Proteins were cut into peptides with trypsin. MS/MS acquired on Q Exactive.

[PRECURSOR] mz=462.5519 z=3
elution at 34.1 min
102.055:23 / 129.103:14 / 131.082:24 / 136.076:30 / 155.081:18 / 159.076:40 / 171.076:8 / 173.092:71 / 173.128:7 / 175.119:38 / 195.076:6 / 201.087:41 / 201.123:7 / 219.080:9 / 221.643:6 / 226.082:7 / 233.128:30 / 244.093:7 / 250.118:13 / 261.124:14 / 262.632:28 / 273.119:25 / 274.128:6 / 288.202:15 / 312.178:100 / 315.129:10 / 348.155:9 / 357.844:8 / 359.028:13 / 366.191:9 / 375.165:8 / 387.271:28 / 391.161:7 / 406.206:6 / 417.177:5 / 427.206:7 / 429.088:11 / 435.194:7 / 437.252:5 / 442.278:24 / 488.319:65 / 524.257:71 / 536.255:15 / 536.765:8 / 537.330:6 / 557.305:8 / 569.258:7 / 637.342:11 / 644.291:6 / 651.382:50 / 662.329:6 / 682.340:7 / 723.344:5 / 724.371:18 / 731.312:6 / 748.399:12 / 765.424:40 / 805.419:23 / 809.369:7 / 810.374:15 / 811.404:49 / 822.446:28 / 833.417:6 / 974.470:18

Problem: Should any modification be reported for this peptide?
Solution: No modifications to list.

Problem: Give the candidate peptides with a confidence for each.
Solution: AENPYSSLPDHR
Confidence: 0.99

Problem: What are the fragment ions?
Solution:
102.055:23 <immonium E> / 129.103:14 <unassigned> / 131.082:24 <unassigned> / 136.076:30 <immonium Y> / 155.081:18 <unassigned> / 159.076:40 <unassigned> / 171.076:8 <unassigned> / 173.092:71 <a2> / 173.128:7 <SL-CO internal> / 175.119:38 <y1> / 195.076:6 <unassigned> / 201.087:41 <b2> / 201.123:7 <SL internal> / 219.080:9 <unassigned> / 221.643:6 <unassigned> / 226.082:7 <EN-H2O internal> / 233.128:30 <PY-CO internal> / 244.093:7 <EN internal> / 250.118:13 <unassigned> / 261.124:14 <PY internal> / 262.632:28 <y4^2> / 273.119:25 <unassigned> / 274.128:6 <unassigned> / 288.202:15 <unassigned> / 312.178:100 <y2> / 315.129:10 <b3> / 348.155:9 <PYS internal> / 357.844:8 <y9^3> / 359.028:13 <unassigned> / 366.191:9 <unassigned> / 375.165:8 <NPY internal> / 387.271:28 <unassigned> / 391.161:7 <unassigned> / 406.206:6 <y7^2> / 417.177:5 <unassigned> / 427.206:7 <y3> / 429.088:11 <unassigned> / 435.194:7 <unassigned> / 437.252:5 <unassigned> / 442.278:24 <unassigned> / 488.319:65 <unassigned> / 524.257:71 <y4> / 536.255:15 <unassigned> / 536.765:8 <unassigned> / 537.330:6 <unassigned> / 557.305:8 <unassigned> / 569.258:7 <unassigned> / 637.342:11 <y5> / 644.291:6 <unassigned> / 651.382:50 <unassigned> / 662.329:6 <unassigned> / 682.340:7 <unassigned> / 723.344:5 <unassigned> / 724.371:18 <y6> / 731.312:6 <unassigned> / 748.399:12 <unassigned> / 765.424:40 <unassigned> / 805.419:23 <unassigned> / 809.369:7 <unassigned> / 810.374:15 <unassigned> / 811.404:49 <y7> / 822.446:28 <unassigned> / 833.417:6 <unassigned> / 974.470:18 <y8>
Probably mixed in: TGNYTVLR, charge 2, m/z 462.25; its peaks: b2 159.08, b3 273.12, y2 288.20, y3 387.27, y4 488.32, y5 651.38, y6 765.42, y7 822.45